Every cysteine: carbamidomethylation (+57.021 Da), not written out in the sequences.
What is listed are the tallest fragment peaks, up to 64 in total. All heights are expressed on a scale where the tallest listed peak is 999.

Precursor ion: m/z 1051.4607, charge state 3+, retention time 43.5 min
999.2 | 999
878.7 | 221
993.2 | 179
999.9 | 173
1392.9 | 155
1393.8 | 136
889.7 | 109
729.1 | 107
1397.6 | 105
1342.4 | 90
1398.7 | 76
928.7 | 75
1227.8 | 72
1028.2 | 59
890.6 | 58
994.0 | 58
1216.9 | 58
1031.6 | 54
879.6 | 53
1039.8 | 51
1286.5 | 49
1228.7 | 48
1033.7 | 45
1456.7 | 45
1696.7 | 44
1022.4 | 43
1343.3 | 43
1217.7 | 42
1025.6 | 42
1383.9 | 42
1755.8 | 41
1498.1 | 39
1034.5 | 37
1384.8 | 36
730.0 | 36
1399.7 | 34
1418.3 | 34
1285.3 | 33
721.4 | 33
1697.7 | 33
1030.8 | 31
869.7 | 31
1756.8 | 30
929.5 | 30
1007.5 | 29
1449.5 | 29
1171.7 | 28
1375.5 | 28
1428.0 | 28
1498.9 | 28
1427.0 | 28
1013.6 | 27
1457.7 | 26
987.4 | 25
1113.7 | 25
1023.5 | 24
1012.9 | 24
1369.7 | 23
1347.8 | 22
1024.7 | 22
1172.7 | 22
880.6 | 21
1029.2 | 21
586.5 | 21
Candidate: ASPITNDGEDEFVPSDGLDKDEYTFSPGK plus a sodium ion in place of a proton (+21.982 Da), site not determined
Estimated probability: 90%
Protein: DNA topoisomerase 2-beta (TOP2B, Q02880) | Position in protein: 1399-1427
Interpreted peaks: 721.4 [b7], 729.1 [y13++], 878.7 [y16++], 999.2 [y27+++], 1022.4 [b10], 1023.5 [b10 M+1], 1171.7 [y10], 1172.7 [y10 M+1], 1285.3 [y23++], 1342.4 [y24++], 1392.9 [y25++], 1397.6 [b13], 1398.7 [b13 M+1], 1456.7 [y13], 1457.7 [y13 M+1], 1696.7 [b16], 1697.7 [b16 M+1], 1755.8 [y16], 1756.8 [y16 M+1]

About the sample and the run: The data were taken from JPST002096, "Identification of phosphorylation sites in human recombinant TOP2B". The sample was sourced from Homo sapiens. Sample conditions: strain: HEK293 (protein source); material: recombinant deubiquitinated TOP2B protein, gel band; treatment: ERK2 kinase; method: nano C18 LC-MS/MS, LTQ-Orbitrap Velos Pro, CID top-10. Protease: trypsin. Method used for fragmentation: CID. Fragments were measured at unit resolution, so match them within 0.5 m/z.